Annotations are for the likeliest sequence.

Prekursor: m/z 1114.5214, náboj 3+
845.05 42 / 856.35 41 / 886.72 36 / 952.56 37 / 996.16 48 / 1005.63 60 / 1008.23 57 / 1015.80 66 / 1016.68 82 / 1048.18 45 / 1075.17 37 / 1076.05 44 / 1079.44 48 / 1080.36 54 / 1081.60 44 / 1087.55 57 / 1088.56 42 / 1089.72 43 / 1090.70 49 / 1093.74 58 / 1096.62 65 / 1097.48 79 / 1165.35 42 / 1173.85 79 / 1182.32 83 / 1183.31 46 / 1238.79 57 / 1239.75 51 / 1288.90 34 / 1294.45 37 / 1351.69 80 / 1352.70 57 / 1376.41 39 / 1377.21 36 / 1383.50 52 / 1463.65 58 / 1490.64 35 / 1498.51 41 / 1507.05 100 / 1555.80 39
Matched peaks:
1507.05	y29++
1182.32	y24++
1351.69	y15+
1463.65	y28++
1238.79	y25++
1352.70	y15+ isotope
1383.50	y27++
1079.44	y11+
996.16	b17++
1089.72	y22++
845.05	y18++
1498.51	b29++
1294.45	y14+ or b11-NH3+
Assignment: EAESC[+57.0215]DC[+71.0371]LQGFQLTHSLGGGTGSGM[+15.9949]GTLLISK [speculative]
Measured neutral mass: 3340.542 Da

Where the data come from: The sample was taken from Magallana gigas. Sample details: material: gill mitochondria; extract: phosphoprotein-enriched mitochondrial proteins. Protease for the digest: trypsin. Fragment masses are of low resolution, good to about 0.5 m/z.